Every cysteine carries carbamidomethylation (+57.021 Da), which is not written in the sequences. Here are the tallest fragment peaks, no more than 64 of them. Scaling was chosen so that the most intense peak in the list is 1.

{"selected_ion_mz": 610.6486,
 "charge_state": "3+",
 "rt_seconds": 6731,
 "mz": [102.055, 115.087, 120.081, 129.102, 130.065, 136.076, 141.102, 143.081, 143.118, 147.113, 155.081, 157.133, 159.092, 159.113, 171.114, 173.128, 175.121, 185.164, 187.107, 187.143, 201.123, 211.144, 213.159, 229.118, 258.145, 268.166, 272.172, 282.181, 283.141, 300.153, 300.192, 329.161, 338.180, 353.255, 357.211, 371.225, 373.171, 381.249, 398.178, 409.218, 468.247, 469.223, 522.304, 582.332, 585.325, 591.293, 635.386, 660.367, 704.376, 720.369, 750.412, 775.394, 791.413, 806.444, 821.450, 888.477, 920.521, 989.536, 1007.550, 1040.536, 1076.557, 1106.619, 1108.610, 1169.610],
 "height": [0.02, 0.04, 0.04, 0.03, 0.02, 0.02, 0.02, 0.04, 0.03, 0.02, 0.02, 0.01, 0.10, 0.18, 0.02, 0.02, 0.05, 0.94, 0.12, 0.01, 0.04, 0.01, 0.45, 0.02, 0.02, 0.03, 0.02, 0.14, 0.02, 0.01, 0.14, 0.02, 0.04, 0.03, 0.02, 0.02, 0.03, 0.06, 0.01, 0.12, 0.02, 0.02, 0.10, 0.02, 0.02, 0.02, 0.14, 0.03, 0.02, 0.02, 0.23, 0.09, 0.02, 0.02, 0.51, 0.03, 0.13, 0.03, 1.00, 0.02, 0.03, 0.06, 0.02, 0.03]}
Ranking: {"AAWSAPGISTLDDRLTVG": 0.90}
Bond coverage: 6 of 17
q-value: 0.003
Measured neutral mass: 1828.924 Da
Marked peaks:
a2 115.087
b2 143.081
immonium W 159.092
y3-H2O 258.145
b3 329.161
y4-H2O 371.225
b4-H2O 398.178
b5-H2O 469.223
y6 660.367
y7 775.394
y8 888.477
y10 1076.557
Likely co-fragmented peptide: LVSVADLIAYR, 2+, precursor 610.35. Ions: b2 213.159, b3 300.192, y2 338.180, y3 409.218, y4 522.304, b6 585.325, y5 635.386, y6 750.412, y7 821.450, y8 920.521, y9 1007.550, y10 1106.619

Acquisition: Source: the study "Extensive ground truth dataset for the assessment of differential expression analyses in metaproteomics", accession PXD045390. The peptides result from digestion with trypsin. Fragment spectra were generated by HCD and measured on Orbitrap Exploris 480.